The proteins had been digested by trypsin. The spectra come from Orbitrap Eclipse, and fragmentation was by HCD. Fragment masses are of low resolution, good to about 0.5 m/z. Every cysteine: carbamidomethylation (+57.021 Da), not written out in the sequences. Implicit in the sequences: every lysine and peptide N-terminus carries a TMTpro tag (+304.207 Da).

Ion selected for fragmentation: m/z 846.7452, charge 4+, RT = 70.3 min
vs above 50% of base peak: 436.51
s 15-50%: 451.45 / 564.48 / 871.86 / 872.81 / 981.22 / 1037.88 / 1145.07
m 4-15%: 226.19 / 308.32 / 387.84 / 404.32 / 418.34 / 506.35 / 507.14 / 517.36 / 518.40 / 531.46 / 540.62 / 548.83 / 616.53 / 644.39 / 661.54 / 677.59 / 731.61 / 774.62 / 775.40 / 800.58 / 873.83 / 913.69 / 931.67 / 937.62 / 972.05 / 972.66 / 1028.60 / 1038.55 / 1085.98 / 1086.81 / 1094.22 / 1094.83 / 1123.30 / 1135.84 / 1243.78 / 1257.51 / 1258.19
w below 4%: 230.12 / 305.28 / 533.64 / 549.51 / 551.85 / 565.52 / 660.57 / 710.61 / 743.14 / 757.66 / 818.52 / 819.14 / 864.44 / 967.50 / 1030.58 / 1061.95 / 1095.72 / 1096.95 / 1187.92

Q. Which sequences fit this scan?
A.
- VLVDSLVDDDRTLQSLLTPQPPLLK, probability 99%

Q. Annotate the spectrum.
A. y1++ 226.19, y4++ 387.84, b1 404.32, y5++ 436.51, y1 451.45, b2 517.36, y2 564.48, y2 M+1 565.52, b3 616.53, y3-NH3 660.57, y3 677.59, b4 731.61, y4 774.62, b5-H2O 800.58, b5 818.52, y5 871.86, y5 M+1 872.81, b6-H2O 913.69, b6 931.67, b14++ 937.62, b15-H2O++ 972.05, b15++ 981.22, b16-H2O++ 1028.60, b7 1030.58, b16++ 1037.88, b17++ 1094.22, b18-H2O++ 1135.84, b18++ 1145.07, b20++ 1257.51

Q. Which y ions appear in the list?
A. y1, y2, y3, y4 and y5.

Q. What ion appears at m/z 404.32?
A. The m/z 404.32 peak is b1, meaning the first residue (V), charge 1+.

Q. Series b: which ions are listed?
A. b1, b2, b3, b4, b5, b6, b7, b14, b15, b16, b17, b18 and b20.

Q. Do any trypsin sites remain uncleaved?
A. The count is 1, after R11.